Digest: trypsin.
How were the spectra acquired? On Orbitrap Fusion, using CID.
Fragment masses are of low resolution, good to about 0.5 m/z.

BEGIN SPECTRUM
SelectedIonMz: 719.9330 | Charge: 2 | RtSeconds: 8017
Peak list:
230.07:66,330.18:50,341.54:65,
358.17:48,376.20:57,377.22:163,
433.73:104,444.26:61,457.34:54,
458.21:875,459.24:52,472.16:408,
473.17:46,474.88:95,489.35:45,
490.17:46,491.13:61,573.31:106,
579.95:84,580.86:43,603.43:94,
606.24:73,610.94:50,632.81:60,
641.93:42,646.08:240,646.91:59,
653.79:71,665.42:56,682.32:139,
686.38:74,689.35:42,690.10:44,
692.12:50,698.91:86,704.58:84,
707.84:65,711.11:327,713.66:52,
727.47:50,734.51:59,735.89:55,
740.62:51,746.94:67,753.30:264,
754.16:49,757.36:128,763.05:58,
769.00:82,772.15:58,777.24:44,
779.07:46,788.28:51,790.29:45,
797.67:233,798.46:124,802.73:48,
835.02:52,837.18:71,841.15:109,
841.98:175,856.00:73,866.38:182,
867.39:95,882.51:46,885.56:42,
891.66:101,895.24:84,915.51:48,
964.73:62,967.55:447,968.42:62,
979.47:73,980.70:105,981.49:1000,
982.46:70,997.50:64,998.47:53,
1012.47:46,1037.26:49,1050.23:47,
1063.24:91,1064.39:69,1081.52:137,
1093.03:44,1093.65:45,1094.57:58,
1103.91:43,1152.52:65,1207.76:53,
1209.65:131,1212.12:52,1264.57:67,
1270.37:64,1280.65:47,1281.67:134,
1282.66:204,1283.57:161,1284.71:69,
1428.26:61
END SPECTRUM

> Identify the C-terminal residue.
Arginine, written R.

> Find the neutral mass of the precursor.
Mass (neutral) 1437.851 Da, computed as (m/z − 1.00728) × 2.

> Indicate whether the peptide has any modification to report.
Yes, specifically a TMT 6/10/11-plex tag on the N-terminus.

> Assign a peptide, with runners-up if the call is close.
[+229.1629]-GANPLAIDLLGR
ID confidence: very high, 99%
Other possibilities: none close

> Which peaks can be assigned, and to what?
a2 at 330.18, b2 at 358.17, a3 at 444.26, y4 at 458.21, y4 isotope at 459.24, b3 at 472.16, b3 isotope at 473.17, y5 at 573.31, b5-NH3 at 665.42, b5 at 682.32, y6 at 686.38, precursor-H2O^2 at 711.11, b6 at 753.30, b6 isotope at 754.16, y7 at 757.36, b7 at 866.38, b7 isotope at 867.39, y9 at 967.55, y9 isotope at 968.42, b8 at 981.49, b8 isotope at 982.46, y10 at 1081.52, b9 at 1094.57, y11 at 1152.52, b10 at 1207.76, b11 at 1264.57

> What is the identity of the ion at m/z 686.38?
The annotation at m/z 686.38 is y6, which stands for the last 6 residues (IDLLGR), charge 1+.

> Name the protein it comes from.
Mitogen-activated protein kinase 11 (MAPK11, Q15759), residues 276 to 287.

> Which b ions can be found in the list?
b2, b3, b5, b6, b7, b8, b9, b10 and b11.